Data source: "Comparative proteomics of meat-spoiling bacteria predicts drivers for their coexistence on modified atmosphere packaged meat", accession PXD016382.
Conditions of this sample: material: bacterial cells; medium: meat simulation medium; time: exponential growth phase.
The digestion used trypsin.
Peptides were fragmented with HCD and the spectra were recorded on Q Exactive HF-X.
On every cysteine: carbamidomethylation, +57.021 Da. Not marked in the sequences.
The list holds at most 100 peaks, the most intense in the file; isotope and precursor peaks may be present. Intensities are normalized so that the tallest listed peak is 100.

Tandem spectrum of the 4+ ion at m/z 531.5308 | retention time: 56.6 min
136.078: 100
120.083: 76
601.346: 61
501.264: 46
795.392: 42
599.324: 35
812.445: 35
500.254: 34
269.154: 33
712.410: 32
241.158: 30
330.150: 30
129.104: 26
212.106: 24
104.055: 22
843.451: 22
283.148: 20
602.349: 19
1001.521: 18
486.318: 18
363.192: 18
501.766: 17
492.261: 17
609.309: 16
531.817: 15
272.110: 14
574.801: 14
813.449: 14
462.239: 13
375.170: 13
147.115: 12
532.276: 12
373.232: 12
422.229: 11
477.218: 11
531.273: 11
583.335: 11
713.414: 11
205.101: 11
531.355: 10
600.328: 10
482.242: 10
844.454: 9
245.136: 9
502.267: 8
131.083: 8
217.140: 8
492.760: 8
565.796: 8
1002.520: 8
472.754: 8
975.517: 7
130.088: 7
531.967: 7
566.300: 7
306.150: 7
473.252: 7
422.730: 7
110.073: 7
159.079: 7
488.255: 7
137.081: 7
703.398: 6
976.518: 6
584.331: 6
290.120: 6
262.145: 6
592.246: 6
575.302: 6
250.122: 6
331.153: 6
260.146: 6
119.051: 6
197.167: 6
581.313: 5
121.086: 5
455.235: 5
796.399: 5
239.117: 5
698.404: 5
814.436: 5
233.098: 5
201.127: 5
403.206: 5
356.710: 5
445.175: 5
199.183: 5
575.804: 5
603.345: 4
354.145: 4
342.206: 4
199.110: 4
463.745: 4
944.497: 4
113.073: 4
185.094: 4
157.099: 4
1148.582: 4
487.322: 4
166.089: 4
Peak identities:
y1: 147.115
y2: 262.145
y3: 363.192
y4: 500.254
y5: 599.324
y6: 712.410
y6²⁺: 356.710
y7: 843.451
y7²⁺: 422.229
y8: 944.497
y8²⁺: 472.754
y9: 1001.521
y9²⁺: 501.264
y10²⁺: 574.801
b2: 260.146
b3: 373.232
b4: 486.318
b5: 601.346
b6: 698.404
b7: 812.445
b8: 975.517
b8²⁺: 488.255
y1-H2O: 129.104
y1-NH3: 130.088
y4-H2O: 482.242
y5-H2O: 581.313
y8-H2O²⁺: 463.745
y9-H2O²⁺: 492.261
y10-H2O²⁺: 565.796
b5-H2O: 583.335
GT-CO internal: 131.083
GT internal: 159.079
FG internal: 205.101
PN internal: 212.106
ML-CO internal: 217.140
TM internal: 233.098
HT internal: 239.117
ML internal: 245.136
GTM-H2O internal: 272.110
GTM internal: 290.120
FGT internal: 306.150
LLD internal: 342.206
HTD internal: 354.145
PNY internal: 375.170
GTML internal: 403.206
MLLD internal: 473.252
imm. M: 104.055
imm. H: 110.073
imm. F: 120.083
imm. Y: 136.078
imm. F M+1: 121.086
imm. Y M+1: 137.081
y7²⁺ M+1: 422.730
b4 M+1: 487.322
y9-H2O²⁺ M+1: 492.760
y9²⁺ M+1: 501.766
y9²⁺ M+2: 502.267
y10-H2O²⁺ M+1: 566.300
y10²⁺ M+1: 575.302
y10²⁺ M+2: 575.804
y5 M+1: 600.328
b5 M+1: 602.349
y6 M+1: 713.414
b7 M+1: 813.449
y7 M+1: 844.454
b8 M+1: 976.518
y9 M+1: 1002.520
Candidates: {"KMLLDPNYFGTMLVHTDK": "secure, 99%"}
Formula: C96H151N23O27S2 | Calculated mass: 2122.0591 Da | Error: +16.5 ppm | Matched intensity: 74% | Backbone bonds with an ion: 16 of 17 | Species: Brochothrix thermosphacta | Observed mass: 2122.094 Da